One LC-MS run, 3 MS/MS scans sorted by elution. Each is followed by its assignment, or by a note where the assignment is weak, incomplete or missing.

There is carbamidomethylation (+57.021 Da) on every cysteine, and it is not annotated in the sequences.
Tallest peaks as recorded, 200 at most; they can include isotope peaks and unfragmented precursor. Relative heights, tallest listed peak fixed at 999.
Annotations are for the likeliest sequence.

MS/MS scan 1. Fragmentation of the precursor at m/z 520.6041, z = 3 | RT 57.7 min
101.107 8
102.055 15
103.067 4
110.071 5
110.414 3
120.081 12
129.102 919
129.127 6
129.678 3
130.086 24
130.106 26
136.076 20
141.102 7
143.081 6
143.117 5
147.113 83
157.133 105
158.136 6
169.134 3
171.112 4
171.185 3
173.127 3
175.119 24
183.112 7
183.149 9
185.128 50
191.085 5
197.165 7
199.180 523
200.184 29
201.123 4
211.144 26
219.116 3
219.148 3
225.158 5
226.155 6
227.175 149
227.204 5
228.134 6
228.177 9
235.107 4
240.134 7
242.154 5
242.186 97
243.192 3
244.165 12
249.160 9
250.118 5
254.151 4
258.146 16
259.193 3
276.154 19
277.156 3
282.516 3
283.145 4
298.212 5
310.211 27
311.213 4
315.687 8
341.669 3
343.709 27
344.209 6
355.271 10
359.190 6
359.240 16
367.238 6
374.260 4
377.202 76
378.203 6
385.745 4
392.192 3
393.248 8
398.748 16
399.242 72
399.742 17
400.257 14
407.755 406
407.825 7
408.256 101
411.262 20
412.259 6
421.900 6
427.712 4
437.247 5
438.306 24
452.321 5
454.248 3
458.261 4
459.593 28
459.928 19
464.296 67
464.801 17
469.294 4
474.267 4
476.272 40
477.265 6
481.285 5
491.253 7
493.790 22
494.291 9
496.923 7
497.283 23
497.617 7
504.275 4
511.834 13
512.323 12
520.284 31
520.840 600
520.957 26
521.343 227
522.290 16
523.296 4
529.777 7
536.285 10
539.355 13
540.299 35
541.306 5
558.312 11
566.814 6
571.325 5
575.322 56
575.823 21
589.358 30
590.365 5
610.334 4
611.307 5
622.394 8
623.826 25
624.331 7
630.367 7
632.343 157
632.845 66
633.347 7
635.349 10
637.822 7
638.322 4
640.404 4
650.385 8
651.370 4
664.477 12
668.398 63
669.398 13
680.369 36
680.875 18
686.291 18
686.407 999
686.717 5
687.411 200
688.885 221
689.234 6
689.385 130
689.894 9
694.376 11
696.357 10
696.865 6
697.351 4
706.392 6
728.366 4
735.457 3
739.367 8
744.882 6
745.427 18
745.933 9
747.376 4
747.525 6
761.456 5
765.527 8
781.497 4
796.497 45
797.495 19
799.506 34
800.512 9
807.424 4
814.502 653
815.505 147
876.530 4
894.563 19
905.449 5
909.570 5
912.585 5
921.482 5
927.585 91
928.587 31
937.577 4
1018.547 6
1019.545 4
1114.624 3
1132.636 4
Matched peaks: y1 = 175.119, y4 = 536.285, y5 = 635.349, y6 = 706.392, y7 = 807.424, y8 = 921.482, y9 2+ = 529.777, y10 2+ = 611.307, y12 2+ = 696.357, y13 2+ = 744.882, y13 3+ = 496.923, b8 2+ = 427.712, a2 = 141.102, imm(H) = 110.071, imm(F) = 120.081, imm(Y) = 136.076, y12 2+ 13C = 696.865
Proposed peptides:
* APGLYHNTAVVFDR (0.60)
* KGGNHGTYNSGRALK (0.15)
The fragments do not clearly separate these candidates.

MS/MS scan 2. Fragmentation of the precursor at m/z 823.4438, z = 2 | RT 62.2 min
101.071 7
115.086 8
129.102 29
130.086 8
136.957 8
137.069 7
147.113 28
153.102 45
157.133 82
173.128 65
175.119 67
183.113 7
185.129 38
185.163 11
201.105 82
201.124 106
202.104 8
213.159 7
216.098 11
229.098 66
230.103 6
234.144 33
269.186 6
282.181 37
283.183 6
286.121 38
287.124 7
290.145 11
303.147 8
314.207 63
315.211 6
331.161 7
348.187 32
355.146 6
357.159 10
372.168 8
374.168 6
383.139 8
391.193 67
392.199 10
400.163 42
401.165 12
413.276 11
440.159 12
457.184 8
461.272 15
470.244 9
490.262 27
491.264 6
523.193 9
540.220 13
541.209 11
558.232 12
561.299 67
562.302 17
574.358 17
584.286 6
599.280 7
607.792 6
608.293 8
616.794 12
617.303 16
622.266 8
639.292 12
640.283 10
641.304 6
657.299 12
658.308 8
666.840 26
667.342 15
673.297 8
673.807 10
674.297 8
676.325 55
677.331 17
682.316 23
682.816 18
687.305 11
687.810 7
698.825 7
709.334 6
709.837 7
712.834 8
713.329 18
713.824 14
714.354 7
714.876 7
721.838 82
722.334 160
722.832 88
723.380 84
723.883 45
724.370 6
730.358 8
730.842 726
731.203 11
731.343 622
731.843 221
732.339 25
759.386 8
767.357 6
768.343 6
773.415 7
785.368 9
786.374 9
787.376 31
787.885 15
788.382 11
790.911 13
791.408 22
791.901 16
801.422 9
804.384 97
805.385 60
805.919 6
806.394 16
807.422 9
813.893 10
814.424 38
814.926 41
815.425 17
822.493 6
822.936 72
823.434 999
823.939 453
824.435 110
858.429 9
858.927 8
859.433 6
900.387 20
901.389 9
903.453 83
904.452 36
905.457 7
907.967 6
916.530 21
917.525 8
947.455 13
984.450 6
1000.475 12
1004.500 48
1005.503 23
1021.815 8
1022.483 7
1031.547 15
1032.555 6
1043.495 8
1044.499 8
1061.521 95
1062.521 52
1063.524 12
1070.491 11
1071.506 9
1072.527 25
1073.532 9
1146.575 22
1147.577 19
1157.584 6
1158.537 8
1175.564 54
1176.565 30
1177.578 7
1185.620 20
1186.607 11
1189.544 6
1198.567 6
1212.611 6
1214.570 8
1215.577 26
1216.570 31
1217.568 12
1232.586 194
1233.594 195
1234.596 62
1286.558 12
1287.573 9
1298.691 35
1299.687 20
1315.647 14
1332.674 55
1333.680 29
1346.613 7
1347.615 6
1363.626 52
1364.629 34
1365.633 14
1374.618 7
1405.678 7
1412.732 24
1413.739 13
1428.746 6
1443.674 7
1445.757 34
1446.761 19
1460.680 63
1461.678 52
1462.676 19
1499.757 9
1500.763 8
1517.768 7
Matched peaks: y1 = 147.113, y2 = 234.144, y3 = 348.187, y4 = 461.272, y5 = 574.358, y9 = 1031.547, y10 = 1146.575, y11 = 1233.594, y11 2+ = 617.303, y12 = 1332.674, y12 2+ = 666.840, y13 = 1445.757, y13 2+ = 723.380, b2 = 201.124, b3 = 314.207, b4 = 413.276, b7 = 730.358, b10 = 1072.527, b11 = 1185.620, b12 = 1298.691, b13 = 1412.732, b14 = 1499.757, y1-H2O = 129.102, y1-NH3 = 130.086, y3-NH3 = 331.161, y11-NH3 = 1216.570, y12-NH3 = 1315.647, y13-NH3 2+ = 714.876, b2-H2O = 183.113, b9-H2O 2+ = 470.244, a2 = 173.128, b3 13C = 315.211, y12 2+ 13C = 667.342, y13 2+ 13C = 723.883, y9 13C = 1032.555, b10 13C = 1073.532, y10 13C = 1147.577, y11-NH3 13C = 1217.568, y11 13C = 1234.596, b12 13C = 1299.687, y12 13C = 1333.680, b13 13C = 1413.739, y13 13C = 1446.761, b14 13C = 1500.763
Proposed peptides:
* TVIVSDDARDILNSK (0.99)
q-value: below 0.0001
Another precursor seems to contribute: ALPMGNGTVQDAVTDR (2+), giving y1 = 175.119, b2 = 185.129, b3 = 282.181, y2 = 290.145, y3 = 391.193, y4 = 490.262, y5 = 561.299, b6 = 584.286, b7 = 641.304, y6 = 676.325, y7 = 804.384, y8 = 903.453, y9 = 1004.500, y10 = 1061.521, y11 = 1175.564, y12 = 1232.586, y13 = 1363.626, y14 = 1460.680

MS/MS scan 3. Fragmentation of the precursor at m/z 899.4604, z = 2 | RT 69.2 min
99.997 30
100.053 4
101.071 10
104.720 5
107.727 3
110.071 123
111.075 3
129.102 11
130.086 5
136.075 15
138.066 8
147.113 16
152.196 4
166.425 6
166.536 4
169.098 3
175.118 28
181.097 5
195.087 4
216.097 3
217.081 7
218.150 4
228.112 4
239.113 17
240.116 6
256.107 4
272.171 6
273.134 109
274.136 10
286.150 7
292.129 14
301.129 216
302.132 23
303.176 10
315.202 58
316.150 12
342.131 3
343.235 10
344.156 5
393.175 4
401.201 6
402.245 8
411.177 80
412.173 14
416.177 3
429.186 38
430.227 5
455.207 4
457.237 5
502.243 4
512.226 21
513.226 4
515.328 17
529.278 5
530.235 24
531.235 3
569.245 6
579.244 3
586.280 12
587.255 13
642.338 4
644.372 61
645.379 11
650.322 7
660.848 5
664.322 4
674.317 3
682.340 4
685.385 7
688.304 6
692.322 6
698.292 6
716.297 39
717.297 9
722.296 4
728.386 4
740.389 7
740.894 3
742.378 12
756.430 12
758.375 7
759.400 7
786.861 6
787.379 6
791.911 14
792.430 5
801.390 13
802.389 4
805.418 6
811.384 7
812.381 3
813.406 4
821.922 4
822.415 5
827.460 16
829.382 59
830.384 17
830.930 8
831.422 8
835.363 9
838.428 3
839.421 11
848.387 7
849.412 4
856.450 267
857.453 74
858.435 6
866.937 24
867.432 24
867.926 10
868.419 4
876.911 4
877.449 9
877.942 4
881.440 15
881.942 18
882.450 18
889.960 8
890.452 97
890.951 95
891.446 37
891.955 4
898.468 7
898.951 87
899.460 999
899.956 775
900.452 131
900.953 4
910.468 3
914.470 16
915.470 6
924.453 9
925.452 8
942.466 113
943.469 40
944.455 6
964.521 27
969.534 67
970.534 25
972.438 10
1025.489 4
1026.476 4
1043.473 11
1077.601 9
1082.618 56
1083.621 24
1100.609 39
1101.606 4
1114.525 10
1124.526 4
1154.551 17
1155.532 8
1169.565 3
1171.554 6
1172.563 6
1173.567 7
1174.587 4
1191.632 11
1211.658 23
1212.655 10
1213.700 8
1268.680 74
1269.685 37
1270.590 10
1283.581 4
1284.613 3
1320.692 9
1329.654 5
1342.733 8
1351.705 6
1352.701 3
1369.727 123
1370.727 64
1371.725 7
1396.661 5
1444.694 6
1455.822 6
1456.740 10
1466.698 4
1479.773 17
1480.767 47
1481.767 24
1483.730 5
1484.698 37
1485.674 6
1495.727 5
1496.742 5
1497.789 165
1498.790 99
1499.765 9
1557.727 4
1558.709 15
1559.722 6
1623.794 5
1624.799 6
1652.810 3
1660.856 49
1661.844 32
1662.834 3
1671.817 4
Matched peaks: y1 = 175.118, y2 = 303.176, y3 = 402.245, y4 = 515.328, y5 = 644.372, y6 = 759.400, y7 = 856.450, y8 = 969.534, y9 = 1082.618, y10 = 1211.658, y11 = 1268.680, y12 = 1369.727, y13 = 1497.789, y14 = 1660.856, y14 2+ = 830.930, b2 = 301.129, b3 = 429.186, b4 = 530.235, b5 = 587.255, b6 = 716.297, b7 = 829.382, b8 = 942.466, b10 = 1154.551, b11 = 1283.581, b12 = 1396.661, b13 = 1495.727, b14 = 1623.794, y2-NH3 = 286.150, y6-NH3 = 742.378, y7-NH3 = 839.421, y13-H2O = 1479.773, y13-NH3 = 1480.767, y13-H2O 2+ = 740.389, y14-H2O 2+ = 821.922, b3-H2O = 411.177, b4-H2O = 512.226, b5-H2O = 569.245, b6-H2O = 698.292, b8-H2O = 924.453, a2 = 273.134, a4 = 502.243, a6 = 688.304, a7 = 801.390, a8 = 914.470, prec-H2O 2+ = 890.452, prec 2+ = 899.460, int(YQ) = 292.129, int(PDE) = 342.131, int(YQT) = 393.175, int(TGEL) = 401.201, int(QTGE) = 416.177, int(PDELVQ) = 682.340, imm(Q) = 101.071, imm(H) = 110.071, imm(Y) = 136.075, imm(H) 13C = 111.075, a2 13C = 274.136, b2 13C = 302.132, b4-H2O 13C = 513.226, b4 13C = 531.235, y5 13C = 645.379, b6 13C = 717.297, y13-H2O 2+ 13C = 740.894, a7 13C = 802.389, b7 13C = 830.384, y7 13C = 857.453, prec-H2O 2+ 13C = 890.951, prec-H2O 2+ 13C2 = 891.446, prec-H2O 2+ 13C3 = 891.955, prec 2+ 13C = 899.956, prec 2+ 13C2 = 900.452, prec 2+ 13C3 = 900.953, a8 13C = 915.470, b8-H2O 13C = 925.452, b8 13C = 943.469, y8 13C = 970.534, y9 13C = 1083.621, y10 13C = 1212.655, y11 13C = 1269.685, y12 13C = 1370.727, y12 13C2 = 1371.725, y13-NH3 13C = 1481.767, b13 13C = 1496.742, y13 13C = 1498.790, b14 13C = 1624.799
Proposed peptides:
* HYQTGELIPDELVQR (0.99)
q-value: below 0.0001
Another precursor seems to contribute: TDVYENLHAAGVVDPAK (2+), giving y1 = 147.113, b2 = 217.081, y2 = 218.150, y3 = 315.202, b3 = 316.150, y4 = 430.227, y7 = 685.385, b6 = 722.296, y9 = 827.460, y10 = 964.521, b8 = 972.438, b9 = 1043.473, y11 = 1077.601, y13 = 1320.692, b14 = 1484.698

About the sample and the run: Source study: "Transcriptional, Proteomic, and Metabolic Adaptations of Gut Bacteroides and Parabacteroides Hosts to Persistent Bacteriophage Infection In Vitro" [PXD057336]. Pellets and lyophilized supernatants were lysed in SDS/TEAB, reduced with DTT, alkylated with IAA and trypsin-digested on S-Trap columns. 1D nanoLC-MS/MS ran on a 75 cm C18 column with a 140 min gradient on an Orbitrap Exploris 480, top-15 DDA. Proteolysis: trypsin. Instrument and fragmentation method: Orbitrap Exploris 480, HCD.